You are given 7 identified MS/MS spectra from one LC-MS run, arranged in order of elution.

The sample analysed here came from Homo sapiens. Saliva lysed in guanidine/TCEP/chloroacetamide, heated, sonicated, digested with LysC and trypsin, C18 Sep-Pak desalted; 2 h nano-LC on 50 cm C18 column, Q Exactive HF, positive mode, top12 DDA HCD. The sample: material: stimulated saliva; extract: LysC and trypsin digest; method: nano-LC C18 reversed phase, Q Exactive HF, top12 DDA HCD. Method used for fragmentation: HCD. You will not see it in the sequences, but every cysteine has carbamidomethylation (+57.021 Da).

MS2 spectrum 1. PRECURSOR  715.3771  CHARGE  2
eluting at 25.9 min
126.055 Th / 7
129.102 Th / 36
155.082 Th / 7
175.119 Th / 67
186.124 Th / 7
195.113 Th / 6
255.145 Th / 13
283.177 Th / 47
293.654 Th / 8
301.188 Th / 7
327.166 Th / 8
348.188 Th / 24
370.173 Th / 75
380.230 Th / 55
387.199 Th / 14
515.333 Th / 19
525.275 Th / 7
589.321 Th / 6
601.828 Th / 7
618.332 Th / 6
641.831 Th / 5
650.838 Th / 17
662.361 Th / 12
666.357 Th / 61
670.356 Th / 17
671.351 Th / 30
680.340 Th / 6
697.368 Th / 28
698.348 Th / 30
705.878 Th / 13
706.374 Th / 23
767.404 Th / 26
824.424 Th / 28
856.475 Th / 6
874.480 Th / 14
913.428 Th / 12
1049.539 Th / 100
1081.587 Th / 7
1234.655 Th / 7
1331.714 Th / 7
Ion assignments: 348.188 = y_4; 670.356 = y_7; 767.404 = y_8; 824.424 = y_9; 1049.539 = y_11; 525.275 = y_11 2+; 589.321 = y_12 2+; 1234.655 = y_13; 1331.714 = y_14; 666.357 = y_14 2+; 195.113 = b_2; 380.230 = b_4; 662.361 = b_7; 856.475 = b_9; 1081.587 = b_11; 641.831 = b_14 2+; 129.102 = y_1-H2O; 327.166 = y_7-NH3 2+; 705.878 = precursor-H2O 2+; 706.374 = precursor-NH3 2+; 155.082 = internal-PG; 186.124 = internal-GK; 283.177 = internal-PGK
Rank 1: PPGKPQGPPPQGGSK via the M+1 peak
Confidence: probable
Could also be: n/a
Theoretical neutral mass: 1427.7521 Da

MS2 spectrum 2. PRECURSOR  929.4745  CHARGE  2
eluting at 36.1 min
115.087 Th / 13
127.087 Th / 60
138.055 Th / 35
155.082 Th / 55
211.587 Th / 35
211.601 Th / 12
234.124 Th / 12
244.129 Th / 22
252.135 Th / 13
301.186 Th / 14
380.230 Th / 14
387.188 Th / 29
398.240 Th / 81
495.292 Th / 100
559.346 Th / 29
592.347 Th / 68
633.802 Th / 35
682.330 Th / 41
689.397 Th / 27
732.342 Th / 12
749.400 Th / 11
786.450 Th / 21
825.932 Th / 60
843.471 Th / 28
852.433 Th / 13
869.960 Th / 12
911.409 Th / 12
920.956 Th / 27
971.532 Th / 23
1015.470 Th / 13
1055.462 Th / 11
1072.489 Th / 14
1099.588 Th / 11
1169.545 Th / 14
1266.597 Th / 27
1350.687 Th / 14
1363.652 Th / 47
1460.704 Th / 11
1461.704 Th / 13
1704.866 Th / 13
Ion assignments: 301.186 = y_3; 398.240 = y_4; 495.292 = y_5; 592.347 = y_6; 689.397 = y_7; 786.450 = y_8; 843.471 = y_9; 971.532 = y_10; 1099.588 = y_11; 1350.687 = y_14; 852.433 = y_17 2+; 155.082 = b_2; 252.135 = b_3; 1015.470 = b_10; 1072.489 = b_11; 1169.545 = b_12; 1266.597 = b_13; 633.802 = b_13 2+; 1363.652 = b_14; 682.330 = b_14 2+; 1460.704 = b_15; 380.230 = y_4-H2O; 234.124 = b_3-H2O; 1055.462 = b_11-NH3; 127.087 = a_2; 920.956 = precursor-NH3 2+; 1461.704 = b_15 isotope
Rank 1: GPPQQGGHQQGPPPPPPGK
Confidence: confident
Could also be: n/a
Theoretical neutral mass: 1856.9282 Da

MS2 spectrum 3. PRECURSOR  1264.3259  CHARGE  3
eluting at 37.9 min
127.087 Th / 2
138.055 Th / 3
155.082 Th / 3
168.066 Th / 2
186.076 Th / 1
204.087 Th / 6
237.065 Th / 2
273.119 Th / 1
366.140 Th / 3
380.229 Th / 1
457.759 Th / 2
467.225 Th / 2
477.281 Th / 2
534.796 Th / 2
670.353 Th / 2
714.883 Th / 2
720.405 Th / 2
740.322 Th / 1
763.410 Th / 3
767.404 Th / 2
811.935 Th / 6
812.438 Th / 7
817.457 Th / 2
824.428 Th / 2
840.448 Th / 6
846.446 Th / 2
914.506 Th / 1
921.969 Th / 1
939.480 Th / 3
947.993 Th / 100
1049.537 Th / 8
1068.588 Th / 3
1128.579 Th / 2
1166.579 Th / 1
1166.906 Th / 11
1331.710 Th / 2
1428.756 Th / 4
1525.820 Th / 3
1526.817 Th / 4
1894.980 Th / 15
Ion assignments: 670.353 = y_7; 767.404 = y_8; 824.428 = y_9; 1049.537 = y_11; 1331.710 = y_14; 1428.756 = y_15; 714.883 = y_15 2+; 1525.820 = y_16; 763.410 = y_16 2+; 811.935 = y_17 2+; 840.448 = y_18 2+; 1894.980 = y_20; 947.993 = y_20 2+; 939.480 = y_20-NH3 2+; 127.087 = internal-GP-CO; 155.082 = internal-GP; 273.119 = internal-SQG; 380.229 = internal-PPGK; 477.281 = internal-PPPGK; 812.438 = y_17 2+ isotope; 1526.817 = y_16 isotope
Rank 1: [Gln->pyro-Glu]-QGPPPPPGKPQGPPPQGGNKSQGPPPPGKPQGPPPQGGSK
Confidence: probable
Could also be: n/a
Theoretical neutral mass: 3789.9339 Da

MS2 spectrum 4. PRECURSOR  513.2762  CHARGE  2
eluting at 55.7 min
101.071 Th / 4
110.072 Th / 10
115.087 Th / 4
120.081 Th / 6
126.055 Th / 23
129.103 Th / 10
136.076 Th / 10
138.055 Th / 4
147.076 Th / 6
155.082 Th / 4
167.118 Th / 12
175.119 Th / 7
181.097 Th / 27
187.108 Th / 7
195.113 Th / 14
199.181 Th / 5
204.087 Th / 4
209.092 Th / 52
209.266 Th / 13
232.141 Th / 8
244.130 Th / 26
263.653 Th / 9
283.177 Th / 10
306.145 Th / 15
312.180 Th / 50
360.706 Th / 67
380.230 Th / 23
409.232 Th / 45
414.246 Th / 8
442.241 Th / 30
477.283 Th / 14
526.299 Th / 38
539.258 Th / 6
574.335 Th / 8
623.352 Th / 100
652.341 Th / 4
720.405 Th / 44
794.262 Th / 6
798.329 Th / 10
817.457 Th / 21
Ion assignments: 526.299 = y_5; 263.653 = y_5 2+; 623.352 = y_6; 312.180 = y_6 2+; 720.405 = y_7; 360.706 = y_7 2+; 817.457 = y_8; 409.232 = y_8 2+; 209.092 = b_2; 306.145 = b_3; 129.103 = y_1-H2O; 181.097 = a_2; 155.082 = internal-PG; 167.118 = internal-PP-CO; 195.113 = internal-PP; 101.071 = imm(Q)
Rank 1: [Gln->pyro-Glu]-QPPPPPGQPK
Confidence: probable
Could also be: n/a
Theoretical neutral mass: 1024.5342 Da

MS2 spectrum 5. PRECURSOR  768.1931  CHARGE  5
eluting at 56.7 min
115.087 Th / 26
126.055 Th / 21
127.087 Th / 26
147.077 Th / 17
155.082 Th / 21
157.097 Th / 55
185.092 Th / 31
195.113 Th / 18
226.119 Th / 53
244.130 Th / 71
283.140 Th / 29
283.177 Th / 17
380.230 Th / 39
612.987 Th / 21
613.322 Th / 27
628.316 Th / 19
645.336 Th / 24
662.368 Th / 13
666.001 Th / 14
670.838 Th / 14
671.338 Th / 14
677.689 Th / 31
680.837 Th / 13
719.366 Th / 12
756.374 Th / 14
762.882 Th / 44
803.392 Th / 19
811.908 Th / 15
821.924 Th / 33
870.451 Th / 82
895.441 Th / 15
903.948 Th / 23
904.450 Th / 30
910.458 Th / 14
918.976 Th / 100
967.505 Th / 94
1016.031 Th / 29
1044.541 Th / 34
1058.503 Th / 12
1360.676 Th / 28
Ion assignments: 147.077 = y_1; 244.130 = y_2; 628.316 = y_6; 756.374 = y_7; 1360.676 = y_13; 680.837 = y_13 2+; 821.924 = y_16 2+; 870.451 = y_17 2+; 918.976 = y_18 2+; 612.987 = y_18 3+; 967.505 = y_19 2+; 645.336 = y_19 3+; 1016.031 = y_20 2+; 677.689 = y_20 3+; 1044.541 = y_21 2+; 185.092 = b_2; 613.322 = b_13 2+; 762.882 = b_16 2+; 903.948 = b_19 2+; 226.119 = y_2-H2O; 910.458 = y_18-NH3 2+; 895.441 = b_19-NH3 2+; 157.097 = a_2; 127.087 = internal-PG-CO; 155.082 = internal-PG; 195.113 = internal-PP; 283.140 = internal-PQG; 283.177 = internal-PGK; 380.230 = internal-PPGK; 904.450 = b_19 2+ isotope
Rank 1: SPPGKPQGPPPQGGNQPQGPPPPPGKPQGPPQQGGNRPQ
Confidence: probable
Could also be: n/a
Theoretical neutral mass: 3835.9255 Da

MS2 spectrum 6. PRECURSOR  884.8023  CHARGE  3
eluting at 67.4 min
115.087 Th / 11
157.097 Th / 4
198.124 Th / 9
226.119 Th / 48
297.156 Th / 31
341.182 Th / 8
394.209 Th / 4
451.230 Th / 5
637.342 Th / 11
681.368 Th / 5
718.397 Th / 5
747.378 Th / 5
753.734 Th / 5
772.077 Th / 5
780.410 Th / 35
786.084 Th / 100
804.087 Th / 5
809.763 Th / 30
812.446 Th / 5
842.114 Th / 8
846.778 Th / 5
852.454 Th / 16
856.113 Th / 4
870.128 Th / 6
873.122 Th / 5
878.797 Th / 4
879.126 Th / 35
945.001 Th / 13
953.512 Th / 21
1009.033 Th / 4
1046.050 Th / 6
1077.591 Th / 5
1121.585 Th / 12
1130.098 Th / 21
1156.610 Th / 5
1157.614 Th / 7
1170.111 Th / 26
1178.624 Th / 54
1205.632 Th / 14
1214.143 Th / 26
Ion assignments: 341.182 = y_3; 681.368 = y_6; 637.342 = y_12 2+; 812.446 = y_15 2+; 953.512 = y_18 2+; 1046.050 = y_20 2+; 1130.098 = y_22 2+; 1178.624 = y_23 2+; 786.084 = y_23 3+; 1214.143 = y_24 2+; 809.763 = y_24 3+; 852.454 = y_25 3+; 226.119 = b_2; 297.156 = b_3; 394.209 = b_4; 747.378 = b_8; 1156.610 = b_23 2+; 945.001 = y_18-NH3 2+; 1009.033 = y_19-NH3 2+; 1121.585 = y_22-NH3 2+; 1170.111 = y_23-NH3 2+; 1205.632 = y_24-NH3 2+; 198.124 = a_2; 878.797 = precursor-H2O 3+; 879.126 = precursor-NH3 3+; 451.230 = internal-PPAGQ
Rank 1: PQAPPAGQPQGPPRPPQGGRPSRPPQ
Confidence: probable
Could also be: n/a
Theoretical neutral mass: 2651.3793 Da

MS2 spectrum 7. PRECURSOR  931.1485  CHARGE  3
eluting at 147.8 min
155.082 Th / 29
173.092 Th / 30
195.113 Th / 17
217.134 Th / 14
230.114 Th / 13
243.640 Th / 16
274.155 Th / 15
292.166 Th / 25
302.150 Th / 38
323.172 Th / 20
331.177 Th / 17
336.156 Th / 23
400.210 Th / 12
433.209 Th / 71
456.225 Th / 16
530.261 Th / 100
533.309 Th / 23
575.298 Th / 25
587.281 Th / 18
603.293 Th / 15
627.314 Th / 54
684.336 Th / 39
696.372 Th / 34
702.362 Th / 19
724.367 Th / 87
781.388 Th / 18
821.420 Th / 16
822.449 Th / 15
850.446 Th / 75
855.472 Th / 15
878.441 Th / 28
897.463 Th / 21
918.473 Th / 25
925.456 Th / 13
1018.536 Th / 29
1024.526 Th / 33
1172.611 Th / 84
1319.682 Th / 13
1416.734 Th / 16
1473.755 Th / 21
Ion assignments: 336.156 = y_3; 433.209 = y_4; 530.261 = y_5; 627.314 = y_6; 724.367 = y_7; 821.420 = y_8; 918.473 = y_9; 155.082 = b_2; 850.446 = b_9; 1172.611 = b_12; 1416.734 = b_14; 1473.755 = b_15; 822.449 = a_9; 195.113 = internal-PP; 292.166 = internal-PPP; 302.150 = internal-PFG; 323.172 = internal-PPQ; 456.225 = internal-PFGPG; 533.309 = internal-PPGPLA; 603.293 = internal-PFGPGF
Rank 1: GPYPPGPLAPPQPFGPGFVPPPPPPPYG
Confidence: probable
Could also be: n/a
Theoretical neutral mass: 2790.4210 Da